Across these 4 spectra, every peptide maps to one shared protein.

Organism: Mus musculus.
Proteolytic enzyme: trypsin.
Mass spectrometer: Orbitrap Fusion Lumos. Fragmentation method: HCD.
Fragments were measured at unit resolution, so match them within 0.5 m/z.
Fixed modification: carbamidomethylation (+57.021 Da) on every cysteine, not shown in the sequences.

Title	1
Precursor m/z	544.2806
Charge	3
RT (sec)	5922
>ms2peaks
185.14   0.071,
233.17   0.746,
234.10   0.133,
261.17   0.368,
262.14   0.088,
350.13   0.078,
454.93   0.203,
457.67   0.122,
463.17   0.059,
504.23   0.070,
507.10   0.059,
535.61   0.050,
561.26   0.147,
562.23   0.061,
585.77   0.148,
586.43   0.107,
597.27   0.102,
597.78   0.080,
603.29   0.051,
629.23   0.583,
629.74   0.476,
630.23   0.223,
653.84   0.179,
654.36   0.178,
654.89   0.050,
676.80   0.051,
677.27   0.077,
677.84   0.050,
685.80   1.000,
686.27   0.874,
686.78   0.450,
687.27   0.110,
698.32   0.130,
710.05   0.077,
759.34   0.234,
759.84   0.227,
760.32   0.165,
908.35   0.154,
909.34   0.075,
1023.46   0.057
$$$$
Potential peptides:
1. LFLSM(+15.99)DPIHGEISR [secure]
Interpreted peaks:
- a2+, 233.17
- b2+, 261.17
- y2+, 262.14
- y6++, 350.13
- y8++, 454.93
- y12+++, 457.67
- y4+, 504.23
- b9++, 535.61
- y5+, 561.26
- y5+ 13C, 562.23
- y10++, 585.77
- y11++, 629.74
- y12++, 686.27
- y6+, 698.32
- y13++, 759.34
- y8+, 908.35
- y8+ 13C, 909.34
- y9+, 1023.46

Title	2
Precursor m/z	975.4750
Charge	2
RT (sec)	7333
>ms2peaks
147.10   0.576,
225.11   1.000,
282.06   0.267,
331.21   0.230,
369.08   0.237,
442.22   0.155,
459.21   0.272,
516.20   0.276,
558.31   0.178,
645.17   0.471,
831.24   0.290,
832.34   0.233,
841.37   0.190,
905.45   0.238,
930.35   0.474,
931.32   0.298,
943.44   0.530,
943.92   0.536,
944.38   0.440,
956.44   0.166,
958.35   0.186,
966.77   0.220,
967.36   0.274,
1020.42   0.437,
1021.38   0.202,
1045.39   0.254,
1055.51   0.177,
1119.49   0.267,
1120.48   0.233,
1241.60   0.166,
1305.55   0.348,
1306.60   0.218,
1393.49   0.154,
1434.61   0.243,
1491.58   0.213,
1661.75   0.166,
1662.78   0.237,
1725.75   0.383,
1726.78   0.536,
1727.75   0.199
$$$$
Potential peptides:
1. SHGSFEWVDSM(+15.99)LVQALK [secure]
Interpreted peaks:
- y1+, 147.10
- b2+, 225.11
- b3+, 282.06
- y3+, 331.21
- b4+, 369.08
- y4-NH3+, 442.22
- y4+, 459.21
- b5+, 516.20
- y5+, 558.31
- b6+, 645.17
- b7+, 831.24
- y8+, 905.45
- b8+, 930.35
- b8+ 13C, 931.32
- p-NH3++, 967.36
- y9+, 1020.42
- y9+ 13C, 1021.38
- b9+, 1045.39
- y10+, 1119.49
- y10+ 13C, 1120.48
- y11+, 1305.55
- y11+ 13C, 1306.60
- y12+, 1434.61
- b13+, 1491.58
- a15+, 1662.78
- y15+, 1725.75

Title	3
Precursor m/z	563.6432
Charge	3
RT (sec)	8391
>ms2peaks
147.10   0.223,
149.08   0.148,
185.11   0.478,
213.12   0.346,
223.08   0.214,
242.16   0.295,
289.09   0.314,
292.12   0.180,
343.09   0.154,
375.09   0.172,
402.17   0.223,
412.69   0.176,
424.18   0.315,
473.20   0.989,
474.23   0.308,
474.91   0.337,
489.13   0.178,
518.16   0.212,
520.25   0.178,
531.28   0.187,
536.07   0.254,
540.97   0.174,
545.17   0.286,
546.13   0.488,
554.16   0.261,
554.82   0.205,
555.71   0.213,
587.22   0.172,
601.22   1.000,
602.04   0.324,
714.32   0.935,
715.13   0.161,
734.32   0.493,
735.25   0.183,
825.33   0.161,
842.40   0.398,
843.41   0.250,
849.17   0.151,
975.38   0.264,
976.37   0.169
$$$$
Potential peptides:
1. LVVDCFLQLQALNR [secure]
Interpreted peaks:
- a2+, 185.11
- b2+, 213.12
- y2+, 289.09
- y3+, 402.17
- b7++, 424.18
- y4+, 473.20
- y4+ 13C, 474.23
- b9++, 545.17
- b5+, 587.22
- y5+, 601.22
- y5+ 13C, 602.04
- y6+, 714.32
- y6+ 13C, 715.13
- b6+, 734.32
- b6+ 13C, 735.25
- y7-NH3+, 825.33
- y7+, 842.40
- y7+ 13C, 843.41
- b8+, 975.38
- b8+ 13C, 976.37

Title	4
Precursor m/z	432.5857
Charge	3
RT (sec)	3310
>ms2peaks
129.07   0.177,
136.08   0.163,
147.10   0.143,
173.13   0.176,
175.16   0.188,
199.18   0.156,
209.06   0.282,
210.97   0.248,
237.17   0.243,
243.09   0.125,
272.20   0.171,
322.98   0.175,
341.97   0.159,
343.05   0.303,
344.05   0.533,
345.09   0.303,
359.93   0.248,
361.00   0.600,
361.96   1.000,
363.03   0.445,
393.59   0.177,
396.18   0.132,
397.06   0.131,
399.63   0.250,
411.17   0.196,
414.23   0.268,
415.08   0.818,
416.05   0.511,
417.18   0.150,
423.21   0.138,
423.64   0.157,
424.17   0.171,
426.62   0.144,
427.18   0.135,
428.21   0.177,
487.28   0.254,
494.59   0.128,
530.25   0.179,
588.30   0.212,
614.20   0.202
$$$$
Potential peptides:
1. VHLEASATALRK [secure]
Interpreted peaks:
- y1-H2O+, 129.07
- y1+, 147.10
- b2+, 237.17
- p-H2O+++, 426.62
- y4+, 487.28
- y10++, 530.25
- y5+, 588.30

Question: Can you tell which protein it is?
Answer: Midasin (Mdn1, A2ANY6).